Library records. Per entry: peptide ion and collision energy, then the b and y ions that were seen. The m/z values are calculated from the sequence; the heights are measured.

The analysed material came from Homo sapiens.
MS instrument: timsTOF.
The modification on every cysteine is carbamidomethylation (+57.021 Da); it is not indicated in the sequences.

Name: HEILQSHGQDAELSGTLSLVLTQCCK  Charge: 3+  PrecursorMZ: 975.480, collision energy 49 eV
493.277 | 539 "b4" / 515.757 | 409 "b9++" / 573.270 | 705 "b10++" / 595.233 | 1000 "y4" / 729.852 | 644 "b13++" / 773.368 | 226 "b14++" / 809.364 | 609 "y6" / 852.403 | 661 "b16++"
902.448 | 200 "b8" / 908.433 | 348 "y7" / 1058.537 | 304 "b20++" / 1108.549 | 565 "y9" / 1216.581 | 191 "y22++" / 1229.632 | 356 "b23++" / 1322.681 | 96 "y11"

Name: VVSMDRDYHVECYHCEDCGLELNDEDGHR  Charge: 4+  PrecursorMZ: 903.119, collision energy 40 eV
312.178 | 609 "y2" / 369.199 | 725 "y3" / 421.673 | 623 "y7++" / 484.226 | 283 "y4" / 532.244 | 333 "b5" / 542.736 | 478 "y9++" / 552.251 | 493 "b9++" / 601.785 | 638 "b10++"
613.269 | 703 "y5" / 666.306 | 594 "b11++" / 728.296 | 739 "y6" / 803.372 | 529 "b7" / 842.339 | 659 "y7" / 955.423 | 471 "y8" / 1084.465 | 1000 "y9" / 1197.549 | 65 "y10"
1204.452 | 529 "y19++" / 1206.959 | 370 "b19++" / 1263.501 | 435 "b20++" / 1328.022 | 580 "b21++"

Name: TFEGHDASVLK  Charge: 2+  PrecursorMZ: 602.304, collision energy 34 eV
249.123 | 63 "b2" / 260.197 | 761 "y2" / 378.166 | 549 "b3" / 435.187 | 591 "b4" / 446.297 | 662 "y4" / 517.334 | 1000 "y5" / 572.246 | 451 "b5" / 632.361 | 768 "y6"
687.273 | 296 "b6" / 758.310 | 225 "b7" / 769.420 | 246 "y7" / 826.442 | 753 "y8" / 845.342 | 556 "b8" / 944.411 | 423 "b9" / 955.484 | 268 "y9" / 1057.495 | 549 "b10"
1102.553 | 239 "y10"

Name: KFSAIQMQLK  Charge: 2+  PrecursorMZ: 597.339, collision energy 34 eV
519.296 | 431 "y4" / 547.324 | 542 "b5" / 647.354 | 611 "y5" / 675.382 | 1000 "b6" / 760.439 | 583 "y6" / 831.476 | 667 "y7" / 918.508 | 361 "y8" / 934.482 | 403 "b8"
1065.576 | 667 "y9"

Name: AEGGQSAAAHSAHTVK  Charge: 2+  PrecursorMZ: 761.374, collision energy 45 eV
246.181 | 936 "y2" / 258.108 | 709 "b3" / 315.130 | 247 "b4" / 347.229 | 473 "y3" / 443.188 | 731 "b5" / 484.288 | 699 "y4" / 530.221 | 989 "b6" / 555.325 | 807 "y5"
601.258 | 753 "b7" / 642.357 | 1000 "y6" / 779.416 | 387 "y7" / 850.453 | 624 "y8" / 880.391 | 989 "b10" / 921.490 | 538 "y9" / 992.527 | 516 "y10" / 1079.559 | 570 "y11"
1175.519 | 97 "b13" / 1321.661 | 258 "y14"

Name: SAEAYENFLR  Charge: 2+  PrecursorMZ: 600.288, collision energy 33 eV
288.119 | 431 "b3" / 288.203 | 235 "y2" / 435.271 | 976 "y3" / 549.314 | 912 "y4" / 651.262 | 260 "b6" / 678.357 | 735 "y5" / 841.420 | 1000 "y6" / 912.373 | 225 "b8"
912.457 | 892 "y7" / 1025.457 | 44 "b9" / 1041.500 | 88 "y8"

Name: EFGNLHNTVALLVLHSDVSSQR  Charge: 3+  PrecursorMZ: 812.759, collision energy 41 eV
303.178 | 420 "y2" / 334.140 | 453 "b3" / 458.218 | 586 "y8++" / 477.242 | 353 "y4" / 506.746 | 640 "b9++" / 514.760 | 513 "y9++" / 561.267 | 373 "b5" / 564.294 | 333 "y10++"
576.310 | 467 "y5" / 598.807 | 540 "b11++" / 620.836 | 340 "y11++" / 655.349 | 687 "b12++" / 691.337 | 420 "y6" / 698.326 | 307 "b6" / 704.883 | 800 "b13++" / 761.425 | 600 "b14++"
762.431 | 387 "y14++" / 778.369 | 620 "y7" / 812.369 | 447 "b7" / 812.954 | 1000 "y15++" / 913.416 | 500 "b8" / 915.428 | 373 "y8" / 938.505 | 367 "y17++" / 1012.485 | 493 "b9"
1028.512 | 433 "y9" / 1067.550 | 407 "b20++" / 1083.522 | 287 "b10" / 1127.580 | 373 "y10" / 1131.579 | 67 "b21++" / 1240.664 | 400 "y11"

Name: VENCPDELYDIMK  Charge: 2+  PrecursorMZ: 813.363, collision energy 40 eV
229.118 | 149 "b2" / 278.153 | 153 "y2" / 343.161 | 441 "b3" / 391.237 | 544 "y3" / 503.192 | 1000 "b4" / 506.264 | 327 "y4" / 669.328 | 317 "y5" / 782.412 | 540 "y6"
1026.481 | 223 "y8" / 1123.534 | 510 "y9" / 1283.565 | 114 "y10"